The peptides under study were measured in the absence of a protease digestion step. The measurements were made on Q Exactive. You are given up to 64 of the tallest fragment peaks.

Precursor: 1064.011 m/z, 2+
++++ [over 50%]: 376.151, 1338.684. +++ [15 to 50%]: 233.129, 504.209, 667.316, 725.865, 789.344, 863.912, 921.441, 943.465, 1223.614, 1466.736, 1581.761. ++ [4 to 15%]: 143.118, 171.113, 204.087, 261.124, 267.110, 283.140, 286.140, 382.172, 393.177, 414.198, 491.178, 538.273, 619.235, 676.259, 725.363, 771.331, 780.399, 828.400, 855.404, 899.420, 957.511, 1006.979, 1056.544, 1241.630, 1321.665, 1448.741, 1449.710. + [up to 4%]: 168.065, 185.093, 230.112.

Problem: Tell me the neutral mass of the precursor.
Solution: Subtract 1.00728 from the m/z and multiply the result by 2: 2126.007 Da.

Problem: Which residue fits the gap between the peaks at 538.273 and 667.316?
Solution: A difference of 129.043 is observed; it matches glutamate (E), residue mass 129.043.

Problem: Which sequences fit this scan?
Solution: {"GIDPYDQPNAIYIERHEP": "firm"}

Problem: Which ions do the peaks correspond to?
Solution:
m/z 143.118: a2
m/z 171.113: b2
m/z 233.129: int PY-CO
m/z 261.124: int PY
m/z 267.110: int HE
m/z 283.140: int PNA
m/z 286.140: b3
m/z 376.151: int DPY
m/z 382.172: y3
m/z 491.178: int DPYD
m/z 504.209: int PYDQ
m/z 538.273: y4
m/z 667.316: y5
m/z 725.363: y12-NH3^2
m/z 771.331: b7-H2O
m/z 780.399: y6
m/z 789.344: b7
m/z 863.912: y14-H2O^2
m/z 921.441: y15^2
m/z 943.465: y7
m/z 1056.544: y8
m/z 1223.614: y10-H2O
m/z 1241.630: y10
m/z 1321.665: y11-NH3
m/z 1338.684: y11
m/z 1448.741: y12-H2O
m/z 1449.710: y12-NH3
m/z 1466.736: y12
m/z 1581.761: y13

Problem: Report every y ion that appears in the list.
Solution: y3, y4, y5, y6, y7, y8, y10, y11, y12, y13 and y15.

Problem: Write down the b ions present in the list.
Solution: b2, b3 and b7.